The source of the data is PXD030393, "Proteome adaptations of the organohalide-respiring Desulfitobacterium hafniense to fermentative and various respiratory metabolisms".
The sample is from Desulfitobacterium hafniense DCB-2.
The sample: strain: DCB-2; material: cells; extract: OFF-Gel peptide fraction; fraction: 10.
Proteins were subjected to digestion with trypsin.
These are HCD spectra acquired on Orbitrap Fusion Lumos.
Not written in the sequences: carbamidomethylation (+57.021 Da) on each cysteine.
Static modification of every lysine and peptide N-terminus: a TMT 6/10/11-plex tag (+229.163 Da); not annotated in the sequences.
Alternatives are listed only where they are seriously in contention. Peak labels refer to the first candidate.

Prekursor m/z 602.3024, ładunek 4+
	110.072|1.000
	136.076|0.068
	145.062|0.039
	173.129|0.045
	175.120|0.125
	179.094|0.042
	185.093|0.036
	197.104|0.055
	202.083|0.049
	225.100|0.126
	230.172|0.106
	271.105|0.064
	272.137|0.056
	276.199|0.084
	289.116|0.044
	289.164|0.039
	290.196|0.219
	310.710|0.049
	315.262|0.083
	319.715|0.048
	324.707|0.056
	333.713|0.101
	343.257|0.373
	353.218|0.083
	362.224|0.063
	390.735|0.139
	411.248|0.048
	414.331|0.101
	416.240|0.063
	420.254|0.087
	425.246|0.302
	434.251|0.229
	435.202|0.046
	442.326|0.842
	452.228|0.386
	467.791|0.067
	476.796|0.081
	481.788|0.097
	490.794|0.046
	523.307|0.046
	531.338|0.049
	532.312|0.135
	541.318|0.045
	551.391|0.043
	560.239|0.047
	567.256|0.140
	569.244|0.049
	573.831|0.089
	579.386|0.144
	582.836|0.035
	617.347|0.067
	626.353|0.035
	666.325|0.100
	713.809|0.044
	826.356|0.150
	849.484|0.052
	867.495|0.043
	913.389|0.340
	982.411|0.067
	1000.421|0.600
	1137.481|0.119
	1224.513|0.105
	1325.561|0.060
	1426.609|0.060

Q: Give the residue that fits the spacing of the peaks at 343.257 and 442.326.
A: It works out to 99.069, which fits valine (V) (residue mass 99.068).

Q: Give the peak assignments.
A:
imm(H): 110.072
b2: 442.326
y8: 1000.421
y3: 452.228
b1: 343.257
y7: 913.389
b7-H2O^2: 425.246
b7^2: 434.251
b3^2: 290.196
y6: 826.356
b3: 579.386
y4: 567.256
b6^2: 390.735
b9-H2O^2: 532.312
int. HS: 225.100
y1: 175.120
y9: 1137.481
cleaved tag: 230.172
y10: 1224.513
b4^2: 333.713
a2: 414.331
y5: 666.325
b8-H2O^2: 481.788
a1: 315.262
b5-H2O^2: 353.218
imm(Y): 136.076
y8-H2O: 982.411
b5^2: 362.224
y12: 1426.609
y11: 1325.561
y2-NH3: 272.137
b4-H2O^2: 324.707
int. HS-CO: 197.104
b7-H2O: 849.484
y9^2: 569.244
int. SGG: 202.083
y9-H2O^2: 560.239
y3-NH3: 435.202
b8^2: 490.794
b9^2: 541.318
y12^2: 713.809
int. SGGS: 289.116
b7: 867.495
a3: 551.391
int. SG: 145.062
y2: 289.164
b11-H2O^2: 626.353
b10-H2O^2: 582.836

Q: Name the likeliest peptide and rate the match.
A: LVHSGGSITTSHSSCVDYNR
Estimated probability: 99%

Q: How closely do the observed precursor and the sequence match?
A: The m/z calculates to 602.2972, so the error is +8.6 ppm.

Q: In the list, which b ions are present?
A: b1, b2, b3, b4, b5, b6, b7, b8 and b9.